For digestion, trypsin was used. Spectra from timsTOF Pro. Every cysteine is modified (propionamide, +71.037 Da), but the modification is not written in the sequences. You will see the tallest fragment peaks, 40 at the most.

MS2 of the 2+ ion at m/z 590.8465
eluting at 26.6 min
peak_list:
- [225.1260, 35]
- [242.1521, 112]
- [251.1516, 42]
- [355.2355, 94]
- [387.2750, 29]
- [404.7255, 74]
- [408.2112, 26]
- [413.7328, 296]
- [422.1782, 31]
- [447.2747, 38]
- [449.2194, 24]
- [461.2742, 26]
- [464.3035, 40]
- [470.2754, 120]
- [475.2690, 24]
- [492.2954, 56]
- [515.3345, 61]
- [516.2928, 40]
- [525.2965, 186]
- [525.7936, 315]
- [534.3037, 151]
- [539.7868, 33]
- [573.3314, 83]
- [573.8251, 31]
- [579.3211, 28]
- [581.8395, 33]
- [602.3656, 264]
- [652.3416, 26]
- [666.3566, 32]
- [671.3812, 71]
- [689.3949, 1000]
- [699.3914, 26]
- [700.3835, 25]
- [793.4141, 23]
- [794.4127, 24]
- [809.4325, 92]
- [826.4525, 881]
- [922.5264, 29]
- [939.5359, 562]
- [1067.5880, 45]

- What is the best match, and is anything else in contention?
  IQLHSSQVLR
Assignment confidence: 99%
Could also be: none found

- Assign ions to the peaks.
  225.1260 b2-NH3
242.1521 b2
251.1516 int(LH)
355.2355 b3
387.2750 y3
404.7255 y7-H2O++
413.7328 y7++
461.2742 y8-H2O++
464.3035 a4
470.2754 y8++
475.2690 b4-NH3
492.2954 b4
515.3345 y4
525.2965 y9-H2O++
525.7936 y9-NH3++
534.3037 y9++
579.3211 b5
581.8395 parent-H2O++
602.3656 y5
666.3566 b6
671.3812 y6-H2O
689.3949 y6
794.4127 b7
809.4325 y7-NH3
826.4525 y7
922.5264 y8-NH3
939.5359 y8
1067.5880 y9

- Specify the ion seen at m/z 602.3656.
  You are looking at y5 at m/z 602.3656, which corresponds to the last 5 residues (SQVLR), charge 1+.

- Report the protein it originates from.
  Catenin delta-2 (CTNND2, Q9UQB3), residues 704 to 713.

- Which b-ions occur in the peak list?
  b2, b3, b4, b5, b6 and b7.